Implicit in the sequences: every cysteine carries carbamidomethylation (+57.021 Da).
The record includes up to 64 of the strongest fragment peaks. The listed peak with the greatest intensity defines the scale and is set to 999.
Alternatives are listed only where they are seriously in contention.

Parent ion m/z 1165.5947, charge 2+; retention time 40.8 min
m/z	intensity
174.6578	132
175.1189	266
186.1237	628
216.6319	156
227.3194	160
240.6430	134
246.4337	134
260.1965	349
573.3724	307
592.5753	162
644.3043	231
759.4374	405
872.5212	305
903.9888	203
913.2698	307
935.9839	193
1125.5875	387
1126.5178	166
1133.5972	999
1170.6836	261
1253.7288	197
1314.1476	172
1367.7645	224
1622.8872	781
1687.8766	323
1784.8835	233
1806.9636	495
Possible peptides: {"[Gln->pyro-Glu]-QYGKPSPGTNM[Oxidation]GQLLGEALTLR": "90%"}
Calculated mass: 2329.1736 Da
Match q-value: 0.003
Explained peaks: 175.12 is y(1) | 573.37 is y(5) | 644.30 is b(6) | 759.44 is y(7) | 872.52 is y(8) | 903.99 is y(18)-CH4SO^2 | 935.98 is y(18)^2 | 1133.60 is p-CH4SO^2 | 1170.68 is y(11) | 1253.73 is y(12)-CH4SO | 1367.76 is y(13)-CH4SO | 1622.89 is y(16)-CH4SO | 1806.96 is y(18)-CH4SO

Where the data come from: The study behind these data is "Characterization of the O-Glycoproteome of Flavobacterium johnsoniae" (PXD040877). The sample was sourced from Flavobacterium johnsoniae UW101. The sample: strain: UW101; extract: SDS-PAGE gel bands, trypsin digest. The protein sample was treated with trypsin for digestion. Run on Orbitrap Fusion Lumos.